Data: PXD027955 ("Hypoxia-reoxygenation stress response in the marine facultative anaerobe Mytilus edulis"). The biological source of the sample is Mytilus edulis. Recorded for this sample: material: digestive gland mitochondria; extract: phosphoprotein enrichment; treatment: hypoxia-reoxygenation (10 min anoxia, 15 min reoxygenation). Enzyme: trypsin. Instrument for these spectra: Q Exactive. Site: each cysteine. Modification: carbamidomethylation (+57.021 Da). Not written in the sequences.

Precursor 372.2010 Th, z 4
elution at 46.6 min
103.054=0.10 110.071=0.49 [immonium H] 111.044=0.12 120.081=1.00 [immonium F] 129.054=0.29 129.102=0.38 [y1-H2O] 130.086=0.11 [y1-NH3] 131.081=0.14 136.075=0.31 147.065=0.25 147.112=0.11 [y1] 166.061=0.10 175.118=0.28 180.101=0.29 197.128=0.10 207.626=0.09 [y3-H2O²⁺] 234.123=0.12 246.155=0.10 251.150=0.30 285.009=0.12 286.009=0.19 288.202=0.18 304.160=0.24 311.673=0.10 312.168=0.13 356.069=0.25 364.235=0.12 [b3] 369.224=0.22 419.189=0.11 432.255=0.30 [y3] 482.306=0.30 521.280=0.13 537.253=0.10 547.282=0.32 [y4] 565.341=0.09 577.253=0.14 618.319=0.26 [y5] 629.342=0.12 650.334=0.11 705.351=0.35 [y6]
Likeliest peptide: ILHVNGFSADERK - secure, 98%
Modified residues: none
Mass error: +0.9 ppm
Share of listed intensity explained: 41%
Cleavages seen: 6 of 12
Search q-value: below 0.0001
Source protein: Guanine nucleotide-binding protein G(s) subunit alpha (MEDL_2526, A0A8S3PWI3)
Precursor neutral mass: 1484.775 Da
Order not shown by the fragments: I1-H3, V4-F7, E11-R12